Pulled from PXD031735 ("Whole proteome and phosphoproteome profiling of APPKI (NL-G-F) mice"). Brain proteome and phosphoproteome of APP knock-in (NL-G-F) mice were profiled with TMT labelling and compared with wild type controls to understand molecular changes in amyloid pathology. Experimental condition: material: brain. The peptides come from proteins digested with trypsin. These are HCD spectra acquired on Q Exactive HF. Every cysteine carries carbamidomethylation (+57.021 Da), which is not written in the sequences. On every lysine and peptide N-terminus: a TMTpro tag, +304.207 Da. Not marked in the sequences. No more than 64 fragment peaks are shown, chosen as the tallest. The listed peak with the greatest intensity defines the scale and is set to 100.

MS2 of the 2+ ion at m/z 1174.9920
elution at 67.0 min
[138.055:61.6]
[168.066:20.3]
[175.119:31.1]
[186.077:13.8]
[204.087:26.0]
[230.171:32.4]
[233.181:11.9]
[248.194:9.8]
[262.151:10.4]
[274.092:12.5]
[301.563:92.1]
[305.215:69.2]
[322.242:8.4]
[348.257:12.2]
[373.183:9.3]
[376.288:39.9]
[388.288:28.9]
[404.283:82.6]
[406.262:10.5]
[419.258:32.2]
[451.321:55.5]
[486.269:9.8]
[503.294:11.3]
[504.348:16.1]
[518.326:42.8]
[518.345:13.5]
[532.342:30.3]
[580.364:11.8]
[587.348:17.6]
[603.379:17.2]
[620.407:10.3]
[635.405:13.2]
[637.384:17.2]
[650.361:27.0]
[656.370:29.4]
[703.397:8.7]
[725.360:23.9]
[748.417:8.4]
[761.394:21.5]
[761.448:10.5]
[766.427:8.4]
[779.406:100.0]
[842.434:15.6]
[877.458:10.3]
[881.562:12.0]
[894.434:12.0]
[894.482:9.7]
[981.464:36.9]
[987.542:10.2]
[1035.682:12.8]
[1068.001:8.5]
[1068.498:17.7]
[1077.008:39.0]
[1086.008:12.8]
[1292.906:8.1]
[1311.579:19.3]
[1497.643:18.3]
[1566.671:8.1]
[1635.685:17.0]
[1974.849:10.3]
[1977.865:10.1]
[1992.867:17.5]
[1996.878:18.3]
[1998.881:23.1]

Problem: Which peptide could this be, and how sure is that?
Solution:
- VNS(+79.97)S(+79.97)GESGGESDEFLQSR, probability 0.90

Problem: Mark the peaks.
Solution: 175.12 = y1; 262.15 = y2; 503.29 = y4; 650.36 = y5; 779.41 = y6; 894.43 = y7; 981.46 = y8; 1311.58 = y12; 1497.64 = y14; 404.28 = b1; 518.33 = b2; 373.18 = y3-NH3; 486.27 = y4-NH3; 761.39 = y6-H2O; 1566.67 = y15-H3PO4; 587.35 = b3-H3PO4; 376.29 = a1; 305.22 = whole tag

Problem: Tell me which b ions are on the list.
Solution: b1 and b2.

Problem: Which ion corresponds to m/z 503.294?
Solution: Ion y4 is the peak at m/z 503.294: the last 4 residues (LQSR), charge 1+.

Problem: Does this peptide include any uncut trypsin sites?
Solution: No missed cleavages.